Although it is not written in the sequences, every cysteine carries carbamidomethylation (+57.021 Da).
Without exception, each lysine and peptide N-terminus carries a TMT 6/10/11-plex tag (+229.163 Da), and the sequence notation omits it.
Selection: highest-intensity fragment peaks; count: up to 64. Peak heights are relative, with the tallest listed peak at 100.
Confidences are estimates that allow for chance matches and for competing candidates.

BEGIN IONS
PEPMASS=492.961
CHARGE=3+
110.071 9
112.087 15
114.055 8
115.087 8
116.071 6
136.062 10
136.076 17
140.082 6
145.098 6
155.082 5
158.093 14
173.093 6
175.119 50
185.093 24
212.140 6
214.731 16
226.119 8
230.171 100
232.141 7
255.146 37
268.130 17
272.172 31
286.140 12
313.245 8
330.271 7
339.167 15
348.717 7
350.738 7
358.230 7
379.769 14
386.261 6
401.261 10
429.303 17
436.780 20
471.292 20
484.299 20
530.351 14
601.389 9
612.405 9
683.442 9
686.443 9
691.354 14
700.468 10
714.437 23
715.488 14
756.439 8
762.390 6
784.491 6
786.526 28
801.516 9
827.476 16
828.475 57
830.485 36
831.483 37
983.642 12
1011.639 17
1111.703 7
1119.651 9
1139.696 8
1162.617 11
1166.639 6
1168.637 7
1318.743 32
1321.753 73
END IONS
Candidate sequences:
* QKAPQQYR [high]
Modified residues: only the fixed ones; Matched intensity: 30%; Bond coverage: 6 of 7; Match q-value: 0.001; Neutral mass: 1475.861 Da; Order taken from the database: P4-Q5
Assigned peaks:
112.087 → immonium R-NH3
136.076 → immonium Y
158.093 → y1-NH3
175.119 → y1
230.171 → whole tag
358.230 → b1
691.354 → y5
715.488 → b2
762.390 → y6
786.526 → b3
983.642 → a5
1011.639 → b5
1111.703 → a6
1119.651 → y7
1139.696 → b6

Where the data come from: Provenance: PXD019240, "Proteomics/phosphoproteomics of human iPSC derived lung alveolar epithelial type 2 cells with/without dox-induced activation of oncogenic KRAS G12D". Material from Homo sapiens was analysed. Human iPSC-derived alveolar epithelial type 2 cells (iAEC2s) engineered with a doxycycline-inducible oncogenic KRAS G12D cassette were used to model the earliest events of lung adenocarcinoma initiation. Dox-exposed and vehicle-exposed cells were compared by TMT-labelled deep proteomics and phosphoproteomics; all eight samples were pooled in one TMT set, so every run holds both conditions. The proteins had been digested by trypsin. Acquired on Q Exactive HF-X. Note that fragments of known charge are reported as if singly charged.